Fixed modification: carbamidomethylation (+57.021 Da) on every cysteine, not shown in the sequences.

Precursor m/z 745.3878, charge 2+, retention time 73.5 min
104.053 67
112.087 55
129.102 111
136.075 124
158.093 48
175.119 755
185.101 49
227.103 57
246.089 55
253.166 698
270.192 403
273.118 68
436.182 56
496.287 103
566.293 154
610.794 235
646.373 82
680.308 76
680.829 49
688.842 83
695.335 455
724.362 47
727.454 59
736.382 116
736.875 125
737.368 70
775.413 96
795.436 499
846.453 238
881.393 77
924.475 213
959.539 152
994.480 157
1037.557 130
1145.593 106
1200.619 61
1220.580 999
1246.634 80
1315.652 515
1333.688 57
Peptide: IRPELADELYDR
How sure: 0.99
Mods: none
Molecular formula: C65H104N18O22
Calculated mass: 1488.7573 Da
Mass error: +2.5 ppm
Share of listed intensity explained: 82%
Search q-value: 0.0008
Measured neutral mass: 1488.761 Da
Stretches of unproven order: P3-E4, A6-D7
Assigned peaks:
m/z 175.12: y_1
m/z 566.29: y_4
m/z 695.34: y_5
m/z 881.39: y_7
m/z 994.48: y_8
m/z 1220.58: y_10
m/z 610.79: y_10 2+
m/z 688.84: y_11 2+
m/z 270.19: b_2
m/z 496.29: b_4
m/z 795.44: b_7
m/z 924.48: b_8
m/z 1037.56: b_9
m/z 1200.62: b_10
m/z 1315.65: b_11
m/z 158.09: y_1-NH3
m/z 273.12: y_2-NH3
m/z 436.18: y_3-NH3
m/z 253.17: b_2-NH3
m/z 736.38: prec-H2O 2+
m/z 736.88: prec-NH3 2+
m/z 227.10: PE internal
m/z 112.09: immonium R-NH3
m/z 136.08: immonium Y

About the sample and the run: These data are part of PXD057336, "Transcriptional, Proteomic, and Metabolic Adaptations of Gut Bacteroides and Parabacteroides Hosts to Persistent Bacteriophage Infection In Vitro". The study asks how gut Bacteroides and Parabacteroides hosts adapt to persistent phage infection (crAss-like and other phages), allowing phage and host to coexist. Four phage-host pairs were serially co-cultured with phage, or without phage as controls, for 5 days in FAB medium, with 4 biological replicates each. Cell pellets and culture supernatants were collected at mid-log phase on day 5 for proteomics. Proteolysis was carried out with trypsin. Instrument: Orbitrap Exploris 480, HCD.